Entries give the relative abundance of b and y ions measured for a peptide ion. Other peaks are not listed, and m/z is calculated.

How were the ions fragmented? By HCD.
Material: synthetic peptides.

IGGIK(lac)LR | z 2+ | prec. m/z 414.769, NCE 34
171.113 [4] b2 / 175.119 [50] y1 / 228.134 [34] b3 / 271.171 [2] b5 2+ /
288.203 [4] y2 / 341.218 [7] b4 / 488.319 [50] y3 / 601.403 [78] y4 /
715.446 [100] y6

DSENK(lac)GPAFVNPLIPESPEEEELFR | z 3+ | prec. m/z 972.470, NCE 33
175.119 [5] y1 / 203.066 [1] b2 / 322.187 [1] y2 / 332.109 [2] b3 /
435.271 [4] y3 / 446.152 [3] b4 / 509.727 [4] b9 2+ / 524.751 [5] y8 2+ /
559.262 [3] b10 2+ / 564.314 [3] y4 / 568.267 [3] y9 2+ / 616.283 [2] b11 2+ /
646.268 [12] b5 / 664.810 [1] b12 2+ / 681.315 [12] y11 2+ / 693.357 [4] y5 /
703.289 [3] b6 / 822.399 [4] y6 / 871.379 [5] b8 / 951.442 [3] y7 /
1018.448 [7] b9 / 1048.495 [22] y8 / 1117.516 [6] b10 / 1135.527 [22] y9 /
1231.559 [7] b11 / 1264.569 [7] y10 / 1361.622 [100] y11 / 1474.706 [6] y12 /
1554.780 [1] b14 / 1684.843 [1] y14

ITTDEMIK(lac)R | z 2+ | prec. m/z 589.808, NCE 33
175.119 [37] y1 / 215.139 [24] b2 / 375.235 [19] y2 / 431.214 [2] b4 /
488.319 [19] y3 / 619.360 [27] y4 / 748.402 [43] y5 / 863.429 [47] y6 /
964.477 [100] y7 / 1065.525 [50] y8

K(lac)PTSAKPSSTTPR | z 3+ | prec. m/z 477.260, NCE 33
298.176 [13] b2 / 516.278 [13] y10 2+ / 561.299 [22] y5 / 566.801 [12] y11 2+ /
615.328 [36] y12 2+ / 648.331 [34] y6 / 745.384 [100] y7

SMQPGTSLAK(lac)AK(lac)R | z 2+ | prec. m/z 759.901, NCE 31
175.119 [41] y1 / 219.080 [30] b2 / 347.138 [16] b3 / 375.235 [6] y2 /
446.272 [13] y3 / 509.798 [1] y8 2+ / 572.787 [1] b11 2+ / 586.835 [29] y10 2+ /
646.388 [13] y4 / 650.865 [1] y11 2+ / 716.385 [8] y12 2+ / 717.425 [33] y5 /
802.376 [1] b8 / 830.509 [12] y6 / 917.541 [11] y7 / 1018.589 [6] y8 /
1075.611 [11] y9 / 1172.663 [100] y10 / 1300.722 [1] y11

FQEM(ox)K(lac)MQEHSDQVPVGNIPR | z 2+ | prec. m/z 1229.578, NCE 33
175.119 [19] y1 / 272.172 [27] y2 / 276.134 [11] b2 / 405.177 [13] b3 /
556.320 [21] y5 / 752.441 [100] y7 / 851.510 [11] y8 / 979.568 [16] y9 /
1094.595 [16] y10 / 1181.627 [24] y11 / 1277.529 [8] b9 / 1318.686 [28] y12 /
1447.729 [20] y13

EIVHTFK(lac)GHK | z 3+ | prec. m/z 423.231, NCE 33
142.589 [5] y2 2+ / 147.113 [49] y1 / 271.158 [7] y4 2+ / 284.172 [34] y2 /
341.193 [64] y3 / 342.202 [10] b3 / 344.692 [9] y5 2+ / 463.746 [70] y7 2+ /
464.250 [35] b7 2+ / 479.261 [6] b4 / 513.280 [22] y8 2+ / 541.309 [58] y4 /
561.291 [5] b9 2+ / 688.378 [37] y5 / 789.425 [100] y6 / 926.484 [9] y7

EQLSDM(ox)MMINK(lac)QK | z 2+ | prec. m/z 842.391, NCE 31
147.113 [43] y1 / 258.108 [100] b2 / 275.171 [25] y2 / 371.193 [24] b3 /
458.225 [4] b4 / 475.287 [35] y3 / 573.251 [1] b5 / 589.330 [64] y4 /
702.414 [74] y5 / 833.455 [63] y6 / 964.495 [49] y7 / 982.368 [1] b8 /
1111.531 [7] y8 / 1226.558 [5] y9 / 1313.590 [26] y10 / 1409.611 [4] b11 /
1426.674 [10] y11

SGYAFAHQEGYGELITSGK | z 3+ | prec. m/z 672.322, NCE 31
145.061 [61] b2 / 147.113 [100] y1 / 204.134 [48] y2 / 253.153 [5] y5 2+ /
291.166 [50] y3 / 308.124 [74] b3 / 379.161 [18] b4 / 392.214 [88] y4 /
402.727 [11] y8 2+ / 505.298 [50] y5 / 618.382 [77] y6 / 641.320 [4] y12 2+ /
709.849 [43] y13 2+ / 734.326 [3] b7 / 745.368 [32] y14 2+ / 747.425 [8] y7 /
804.446 [68] y8 / 812.376 [8] b15 2+ / 818.902 [43] y15 2+ / 854.420 [38] y16 2+ /
862.384 [9] b8 / 935.952 [26] y17 2+ / 967.509 [17] y9 / 991.427 [2] b9 /
1024.531 [37] y10 / 1048.448 [25] b10 / 1153.573 [30] y11 / 1211.512 [8] b11 /
1281.632 [25] y12 / 1397.576 [5] b13 / 1418.691 [9] y13 / 1724.792 [1] b16

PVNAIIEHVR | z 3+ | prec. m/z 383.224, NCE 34
175.119 [100] y1 / 197.128 [20] b2 / 274.187 [16] y2 / 311.171 [18] b3 /
382.208 [25] b4 / 411.246 [29] y3 / 540.289 [25] y4 / 653.373 [43] y5 /
766.457 [16] y6 / 837.494 [8] y7

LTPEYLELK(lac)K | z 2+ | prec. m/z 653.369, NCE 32
147.113 [47] y1 / 215.139 [22] b2 / 347.229 [18] y2 / 433.255 [1] y6 2+ /
441.234 [3] b4 / 460.313 [13] y3 / 546.303 [100] y8 2+ / 589.356 [18] y4 /
596.827 [5] y9 2+ / 604.298 [5] b5 / 702.440 [28] y5 / 846.424 [1] b7 /
865.503 [49] y6 / 994.546 [23] y7 / 1091.598 [25] y8 / 1159.625 [4] b9

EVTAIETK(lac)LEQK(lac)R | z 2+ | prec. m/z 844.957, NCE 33
175.119 [29] y1 / 229.118 [18] b2 / 330.166 [16] b3 / 375.235 [10] y2 /
401.203 [15] b4 / 503.294 [23] y3 / 514.287 [4] b5 / 632.336 [29] y4 /
745.420 [40] y5 / 945.536 [27] y6 / 1046.584 [56] y7 / 1175.627 [100] y8 /
1288.711 [41] y9 / 1359.748 [18] y10 / 1460.796 [17] y11